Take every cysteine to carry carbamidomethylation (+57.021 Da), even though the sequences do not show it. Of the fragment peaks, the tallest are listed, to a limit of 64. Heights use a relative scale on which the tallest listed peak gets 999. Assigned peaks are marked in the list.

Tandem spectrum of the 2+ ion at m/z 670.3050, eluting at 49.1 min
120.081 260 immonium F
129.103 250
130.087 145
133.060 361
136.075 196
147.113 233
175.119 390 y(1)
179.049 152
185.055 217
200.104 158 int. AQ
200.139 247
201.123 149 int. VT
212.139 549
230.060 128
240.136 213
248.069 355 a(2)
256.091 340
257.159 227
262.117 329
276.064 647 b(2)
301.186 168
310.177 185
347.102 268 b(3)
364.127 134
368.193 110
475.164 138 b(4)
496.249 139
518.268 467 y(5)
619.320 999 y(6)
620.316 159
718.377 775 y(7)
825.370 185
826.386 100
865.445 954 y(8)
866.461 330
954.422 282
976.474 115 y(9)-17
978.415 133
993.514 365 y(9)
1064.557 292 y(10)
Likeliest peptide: N(deam)CAQFVTGSQAR 0.99
Theoretical neutral mass: 1338.5986 Da
Precursor error: -2.4 ppm
Explained intensity: 53%
Bond coverage: 7 of 11
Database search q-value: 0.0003
Source protein: ATP synthase peripheral stalk subunit d, mitochondrial (Atp5pd, P31399)
Position in protein: 100-111
Species: Rattus norvegicus
Order not fixed by the main ion series: N1-C2, G8-A11

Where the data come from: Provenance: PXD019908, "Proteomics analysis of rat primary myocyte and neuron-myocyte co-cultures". Species: Rattus norvegicus. Experimental condition: material: neonatal cardiomyocyte and sympathetic neuron co-culture cells; treatment: co-culture with sympathetic stellate neurons. The proteins underwent trypsin digestion. Mass spectrometer: Q Exactive.